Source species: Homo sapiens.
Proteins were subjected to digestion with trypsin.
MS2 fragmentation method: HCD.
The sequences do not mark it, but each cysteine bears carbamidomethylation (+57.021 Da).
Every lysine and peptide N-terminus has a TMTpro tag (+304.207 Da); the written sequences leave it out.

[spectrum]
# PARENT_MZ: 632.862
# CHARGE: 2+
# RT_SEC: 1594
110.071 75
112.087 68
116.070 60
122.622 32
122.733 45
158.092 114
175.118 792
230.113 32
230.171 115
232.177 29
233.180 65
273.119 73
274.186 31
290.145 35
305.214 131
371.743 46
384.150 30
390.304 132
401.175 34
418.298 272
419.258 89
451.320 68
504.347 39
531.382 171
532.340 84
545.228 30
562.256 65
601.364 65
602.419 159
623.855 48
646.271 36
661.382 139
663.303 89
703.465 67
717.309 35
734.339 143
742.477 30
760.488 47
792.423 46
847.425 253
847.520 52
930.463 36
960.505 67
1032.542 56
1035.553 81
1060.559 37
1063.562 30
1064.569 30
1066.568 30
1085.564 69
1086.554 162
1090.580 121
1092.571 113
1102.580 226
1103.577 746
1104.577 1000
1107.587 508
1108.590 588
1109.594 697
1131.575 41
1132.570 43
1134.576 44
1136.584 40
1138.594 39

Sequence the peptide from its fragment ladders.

Precursor m/z 632.862 at 2+ works out to 1263.709 Da neutral mass.

y series, C-terminal residue first, counted from water plus a proton (19.018):
y1 175.118: +156.100 = R
y2 290.145: +115.027 = D
y 562.256: +272.111 = a gap, left open
y 663.303: +101.047 = T
y 734.339: +71.036 = A
y 847.425: +113.086 = L/I
Last y ion to MH+: 417.29 = L/I with the terminal +304.21

b series read N-terminus first; origin at a proton (1.007):
b1 418.298: +417.291 = L/I with the terminal +304.21
b2 531.382: +113.084 = L/I
b3 602.419: +71.037 = A
b4 703.465: +101.046 = T
b5 760.488: +57.023 = G
b6 847.520: +87.032 = S
The whole peptide (MH+ - H2O) lies 399.19 above the last b ion, matching a gap, left open

b 847.520 plus y 290.145 differs from the neutral mass plus two protons by 128.06 = Q

The matched peptide reads LLATGSQDR and has a calculated mass of 1263.711 Da. The masses do not tell L from I, so that choice is not read from the ladders.

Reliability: very strong
Peak assignments: 175.118 = y1, 418.298 = b1, 847.425 = y8, 531.382 = b2, 602.419 = b3, 734.339 = y7, 390.304 = a1, 305.214 = cleaved tag, 158.092 = y1-NH3, 663.303 = y6, 273.119 = y2-NH3, 112.087 = imm R-NH3, 703.465 = b4, 562.256 = y5, 847.520 = b6, 623.855 = p-H2O^2, 760.488 = b5, 646.271 = y6-NH3, 717.309 = y7-NH3, 290.145 = y2, 401.175 = y3-NH3, 230.113 = internal-ATG, 742.477 = b5-H2O, 545.228 = y5-NH3